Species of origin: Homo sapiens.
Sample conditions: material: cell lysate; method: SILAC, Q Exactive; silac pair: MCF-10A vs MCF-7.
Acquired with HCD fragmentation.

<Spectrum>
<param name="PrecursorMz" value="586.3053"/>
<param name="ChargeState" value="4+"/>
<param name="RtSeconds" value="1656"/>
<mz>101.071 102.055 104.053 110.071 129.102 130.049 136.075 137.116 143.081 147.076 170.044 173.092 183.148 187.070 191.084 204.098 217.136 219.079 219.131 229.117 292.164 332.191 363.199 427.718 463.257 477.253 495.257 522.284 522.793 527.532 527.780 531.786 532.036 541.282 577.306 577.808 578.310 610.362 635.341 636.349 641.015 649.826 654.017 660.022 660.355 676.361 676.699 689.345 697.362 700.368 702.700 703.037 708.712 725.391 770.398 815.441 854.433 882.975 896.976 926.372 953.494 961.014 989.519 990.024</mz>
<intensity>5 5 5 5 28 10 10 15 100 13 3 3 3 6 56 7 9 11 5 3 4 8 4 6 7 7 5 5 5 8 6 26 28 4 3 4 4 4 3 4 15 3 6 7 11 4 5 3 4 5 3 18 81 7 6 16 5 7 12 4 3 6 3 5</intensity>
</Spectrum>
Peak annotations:
101.071,imm. Q
102.055,imm. E
104.053,imm. M
110.071,imm. H
130.049,y1-NH3+
136.075,imm. Y
147.076,y1+
187.070,y2-NH3+
191.084,a2+
204.098,y2+
219.079,b2+
332.191,y3+
495.257,y4+
522.284,y9++
531.786,y18++++
532.036,y18++++ iso1
577.808,y10-NH3++
578.310,y10-NH3++ iso1
610.362,int(PIRKD)
676.361,y17+++
676.699,y17+++ iso1
689.345,y6+
700.368,y12++
708.712,y18+++
725.391,int(PIRKDD)
Match: SMPIRKDDEVQVVRGHYKGQ, 90%
Mods: none; Elemental formula: C100H164N32O31S; Calculated mass: 2341.1961 Da; Error: -1.7 ppm